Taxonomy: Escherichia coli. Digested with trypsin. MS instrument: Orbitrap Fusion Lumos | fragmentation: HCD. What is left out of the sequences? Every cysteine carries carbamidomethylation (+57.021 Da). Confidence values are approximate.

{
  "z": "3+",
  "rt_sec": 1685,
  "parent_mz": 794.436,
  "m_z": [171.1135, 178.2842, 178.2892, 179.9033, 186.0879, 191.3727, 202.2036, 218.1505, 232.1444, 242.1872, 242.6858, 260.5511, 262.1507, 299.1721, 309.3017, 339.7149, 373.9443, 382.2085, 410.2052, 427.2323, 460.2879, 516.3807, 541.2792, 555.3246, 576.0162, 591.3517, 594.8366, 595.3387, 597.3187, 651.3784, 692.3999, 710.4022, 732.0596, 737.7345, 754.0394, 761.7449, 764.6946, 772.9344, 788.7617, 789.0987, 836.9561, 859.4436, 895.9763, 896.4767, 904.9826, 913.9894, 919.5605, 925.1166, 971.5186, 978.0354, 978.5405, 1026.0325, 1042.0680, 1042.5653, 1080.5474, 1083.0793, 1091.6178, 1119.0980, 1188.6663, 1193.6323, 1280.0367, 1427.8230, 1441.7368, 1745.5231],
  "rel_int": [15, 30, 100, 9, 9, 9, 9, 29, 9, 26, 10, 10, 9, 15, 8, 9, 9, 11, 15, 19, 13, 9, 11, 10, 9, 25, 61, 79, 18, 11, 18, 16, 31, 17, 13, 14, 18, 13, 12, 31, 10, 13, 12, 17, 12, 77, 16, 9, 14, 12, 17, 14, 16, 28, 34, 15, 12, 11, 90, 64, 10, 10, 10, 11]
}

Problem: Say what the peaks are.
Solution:
m/z 218.1505: y2
m/z 591.3517: y5
m/z 692.3999: y6
m/z 919.5605: y8
m/z 460.2879: y8²⁺
m/z 1091.6178: y10
m/z 1188.6663: y11
m/z 594.8366: y11²⁺
m/z 651.3784: y12²⁺
m/z 836.9561: y16²⁺
m/z 913.9894: y18²⁺
m/z 978.0354: y19²⁺
m/z 1042.0680: y21²⁺
m/z 737.7345: y22³⁺
m/z 171.1135: b2
m/z 299.1721: b3
m/z 427.2323: b5
m/z 555.3246: b6
m/z 1080.5474: b12
m/z 1193.6323: b13
m/z 597.3187: b13²⁺
m/z 895.9763: b19²⁺
m/z 1026.0325: b21²⁺
m/z 904.9826: y18-H2O²⁺
m/z 410.2052: b5-NH3
m/z 788.7617: precursor-NH3³⁺
m/z 186.0879: int. QG
m/z 595.3387: y11²⁺ M+1
m/z 789.0987: precursor-NH3³⁺ M+1
m/z 896.4767: b19²⁺ M+1
m/z 978.5405: y19²⁺ M+1
m/z 1042.5653: y21²⁺ M+1

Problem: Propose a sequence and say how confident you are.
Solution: {"VAQGAKPGEGGQLPGDKVTPYIAK": 0.99}